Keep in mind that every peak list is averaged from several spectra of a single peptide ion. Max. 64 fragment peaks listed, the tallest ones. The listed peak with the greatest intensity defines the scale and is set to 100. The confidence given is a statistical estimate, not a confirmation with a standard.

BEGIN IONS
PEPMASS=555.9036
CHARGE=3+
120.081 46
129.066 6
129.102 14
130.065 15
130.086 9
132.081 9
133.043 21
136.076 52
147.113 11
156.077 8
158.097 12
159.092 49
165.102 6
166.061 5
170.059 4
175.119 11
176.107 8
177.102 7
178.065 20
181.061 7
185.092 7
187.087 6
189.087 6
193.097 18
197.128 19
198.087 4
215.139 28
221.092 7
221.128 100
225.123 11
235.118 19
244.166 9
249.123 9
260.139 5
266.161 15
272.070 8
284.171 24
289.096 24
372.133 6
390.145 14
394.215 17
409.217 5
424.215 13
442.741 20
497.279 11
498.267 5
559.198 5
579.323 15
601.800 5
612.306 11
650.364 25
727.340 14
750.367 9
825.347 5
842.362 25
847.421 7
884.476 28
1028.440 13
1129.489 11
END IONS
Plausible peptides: {"TFC(+57.02)QTWDDDNVHK": "99%"}
Calculated monoisotopic mass: 1664.6889 Da
Explained intensity: 45%
Cleavages seen: 9 of 12
Order not fixed by the main ion series: T1-F2, C3-Q4, N10-V11
Peaks accounted for:
* 120.081 = Imm-F
* 129.102 = y1-H2O
* 130.086 = y1-NH3
* 133.043 = Imm-C(cam)
* 147.113 = y1
* 159.092 = Imm-W
* 221.128 = a2
* 249.123 = b2
* 266.161 = y2-H2O
* 284.171 = y2
* 372.133 = int(C(+57.02)QT-H2O)
* 390.145 = int(C(+57.02)QT)
* 497.279 = y4
* 612.306 = y5
* 727.340 = y6
* 842.362 = y7
* 1028.440 = y8
* 1129.489 = y9

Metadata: In terms of species, the sample is from Escherichia coli. Fragmentation = HCD.